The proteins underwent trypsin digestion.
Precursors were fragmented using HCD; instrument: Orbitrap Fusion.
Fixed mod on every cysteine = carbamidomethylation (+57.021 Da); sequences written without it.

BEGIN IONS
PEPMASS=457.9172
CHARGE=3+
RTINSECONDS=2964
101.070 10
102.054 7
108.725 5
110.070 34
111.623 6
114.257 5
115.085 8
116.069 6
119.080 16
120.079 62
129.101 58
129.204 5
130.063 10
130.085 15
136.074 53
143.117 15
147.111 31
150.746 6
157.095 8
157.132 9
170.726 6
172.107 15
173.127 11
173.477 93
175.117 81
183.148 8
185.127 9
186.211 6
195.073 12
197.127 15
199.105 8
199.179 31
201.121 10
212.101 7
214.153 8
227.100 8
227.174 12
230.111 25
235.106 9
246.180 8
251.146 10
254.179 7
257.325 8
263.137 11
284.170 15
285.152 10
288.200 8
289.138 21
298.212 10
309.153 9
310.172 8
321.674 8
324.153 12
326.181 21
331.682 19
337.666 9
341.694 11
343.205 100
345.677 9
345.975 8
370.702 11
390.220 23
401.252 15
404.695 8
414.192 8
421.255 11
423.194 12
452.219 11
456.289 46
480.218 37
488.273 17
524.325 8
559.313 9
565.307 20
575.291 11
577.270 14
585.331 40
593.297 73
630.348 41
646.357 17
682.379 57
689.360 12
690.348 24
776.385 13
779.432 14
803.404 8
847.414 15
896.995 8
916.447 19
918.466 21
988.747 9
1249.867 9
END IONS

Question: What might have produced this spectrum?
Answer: LDGHGLPPELPAR
Probability: 0.99

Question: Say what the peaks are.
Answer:
102.054 → immonium E
110.070 → immonium H
172.107 → y3 2+
175.117 → y1
201.121 → a2
212.101 → b4 2+
324.153 → int PPE
326.181 → y3-NH3
341.694 → y6 2+
343.205 → y3
345.677 → b7 2+
390.220 → y7 2+
423.194 → b4
452.219 → a5
456.289 → y4
480.218 → b5
565.307 → a6
575.291 → b6-H2O
585.331 → y5
593.297 → b6
682.379 → y6
690.348 → b7
779.432 → y7
916.447 → b9

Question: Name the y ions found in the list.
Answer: y1, y3, y4, y5, y6 and y7.

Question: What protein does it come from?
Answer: EH domain-containing protein 2 (H4Q32_014268, A0ABQ8LTC3), residues 532 to 544.

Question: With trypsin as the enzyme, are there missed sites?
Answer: No, none.

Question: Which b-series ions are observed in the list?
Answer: b4, b5, b6, b7 and b9.